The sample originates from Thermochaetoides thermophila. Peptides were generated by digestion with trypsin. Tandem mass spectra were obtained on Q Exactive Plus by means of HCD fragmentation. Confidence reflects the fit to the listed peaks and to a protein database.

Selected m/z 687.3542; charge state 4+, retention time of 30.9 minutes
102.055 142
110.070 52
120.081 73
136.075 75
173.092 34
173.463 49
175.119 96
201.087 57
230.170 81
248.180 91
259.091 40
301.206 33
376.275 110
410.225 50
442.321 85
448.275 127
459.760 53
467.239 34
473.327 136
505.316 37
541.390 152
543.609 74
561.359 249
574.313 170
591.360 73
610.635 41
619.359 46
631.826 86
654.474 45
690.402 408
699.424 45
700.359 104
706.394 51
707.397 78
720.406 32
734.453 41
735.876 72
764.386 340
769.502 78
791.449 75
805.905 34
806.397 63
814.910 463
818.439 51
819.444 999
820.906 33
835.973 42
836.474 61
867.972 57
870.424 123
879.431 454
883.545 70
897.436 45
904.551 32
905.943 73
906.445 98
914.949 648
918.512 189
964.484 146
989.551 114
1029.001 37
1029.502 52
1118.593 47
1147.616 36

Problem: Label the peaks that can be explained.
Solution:
ion	m/z
y1	175.12
y5	591.36
y6	720.41
y10	1147.62
y10 2+	574.31
y11 2+	631.83
y12 2+	700.36
y12 3+	467.24
y13 2+	735.88
y14 2+	764.39
y15 2+	814.91
y15 3+	543.61
y16 2+	879.43
y17 2+	914.95
y19 2+	1029.00
b1	301.21
b2	448.28
b3	561.36
b4	690.40
b5	819.44
b6	918.51
b7	989.55
b8	1118.59
y15-H2O 2+	805.91
y15-NH3 2+	806.40
y16-H2O 2+	870.42
y17-H2O 2+	905.94
a5	791.45
internal-AE-CO	173.09
internal-AE	201.09
internal-EE	259.09
immonium E	102.06
immonium H	110.07
immonium F	120.08
intact tag	230.17
y17-H2O 2+ isotope	906.45
y19 2+ isotope	1029.50

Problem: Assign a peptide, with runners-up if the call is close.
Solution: (+229.16)-AFLEEVAETGAHDGRDVEGFVIR, 99%

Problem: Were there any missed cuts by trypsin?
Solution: Yes: after R15 (1 in all).